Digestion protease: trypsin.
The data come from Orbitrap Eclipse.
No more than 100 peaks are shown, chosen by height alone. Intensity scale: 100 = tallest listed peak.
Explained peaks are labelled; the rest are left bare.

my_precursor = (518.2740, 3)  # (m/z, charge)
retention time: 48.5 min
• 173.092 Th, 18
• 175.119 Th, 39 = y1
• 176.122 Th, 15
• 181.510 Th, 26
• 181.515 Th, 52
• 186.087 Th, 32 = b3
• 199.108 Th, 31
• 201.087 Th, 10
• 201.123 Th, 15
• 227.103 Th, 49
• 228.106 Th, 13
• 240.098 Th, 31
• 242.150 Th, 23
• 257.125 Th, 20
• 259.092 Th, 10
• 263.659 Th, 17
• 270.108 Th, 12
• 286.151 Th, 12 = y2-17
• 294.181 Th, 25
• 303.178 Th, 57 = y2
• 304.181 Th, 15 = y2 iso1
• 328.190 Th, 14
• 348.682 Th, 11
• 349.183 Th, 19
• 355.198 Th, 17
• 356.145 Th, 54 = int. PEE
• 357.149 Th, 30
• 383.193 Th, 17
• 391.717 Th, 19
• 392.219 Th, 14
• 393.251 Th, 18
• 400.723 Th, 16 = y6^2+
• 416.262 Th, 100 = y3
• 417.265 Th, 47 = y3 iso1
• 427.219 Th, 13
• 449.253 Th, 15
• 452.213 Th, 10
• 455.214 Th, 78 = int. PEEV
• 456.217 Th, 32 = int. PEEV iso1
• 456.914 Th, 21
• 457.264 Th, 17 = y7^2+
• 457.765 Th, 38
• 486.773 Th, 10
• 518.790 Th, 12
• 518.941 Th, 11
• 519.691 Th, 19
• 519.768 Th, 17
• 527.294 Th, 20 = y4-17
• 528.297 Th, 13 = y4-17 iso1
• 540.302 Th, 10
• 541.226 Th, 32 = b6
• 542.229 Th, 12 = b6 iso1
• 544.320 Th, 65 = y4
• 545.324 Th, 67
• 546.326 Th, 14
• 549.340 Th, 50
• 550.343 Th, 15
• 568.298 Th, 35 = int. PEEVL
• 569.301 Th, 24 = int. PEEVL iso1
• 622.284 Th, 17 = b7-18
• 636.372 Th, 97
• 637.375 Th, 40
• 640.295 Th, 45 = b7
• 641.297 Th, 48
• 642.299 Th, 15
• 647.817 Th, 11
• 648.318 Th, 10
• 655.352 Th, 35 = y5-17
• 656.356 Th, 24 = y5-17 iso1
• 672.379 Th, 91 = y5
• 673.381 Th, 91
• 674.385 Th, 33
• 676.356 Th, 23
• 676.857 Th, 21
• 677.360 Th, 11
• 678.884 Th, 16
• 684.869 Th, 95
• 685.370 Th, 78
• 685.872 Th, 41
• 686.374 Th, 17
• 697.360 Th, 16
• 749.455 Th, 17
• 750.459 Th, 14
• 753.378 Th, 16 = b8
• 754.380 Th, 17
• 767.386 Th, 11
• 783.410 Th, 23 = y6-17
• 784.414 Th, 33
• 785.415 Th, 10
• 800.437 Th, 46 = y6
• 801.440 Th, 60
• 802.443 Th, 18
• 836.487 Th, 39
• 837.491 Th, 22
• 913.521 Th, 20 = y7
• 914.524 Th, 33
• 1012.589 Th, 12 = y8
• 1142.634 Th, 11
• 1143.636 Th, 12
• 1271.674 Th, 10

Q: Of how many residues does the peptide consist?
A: A total of 14 residues.

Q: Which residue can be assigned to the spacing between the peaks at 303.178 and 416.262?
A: gap=113.084; residue=leucine or isoleucine (L/I); residue mass=113.084

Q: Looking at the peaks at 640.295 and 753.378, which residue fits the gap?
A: Gap: 113.083 | Match: leucine or isoleucine (L/I) | Residue mass: 113.084

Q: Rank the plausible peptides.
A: GGAPEEVLQQQLQR - very high, 99%

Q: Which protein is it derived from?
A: Cilia- and flagella-associated protein 74 (CFAP74, D4P3R7), residues 472 to 485.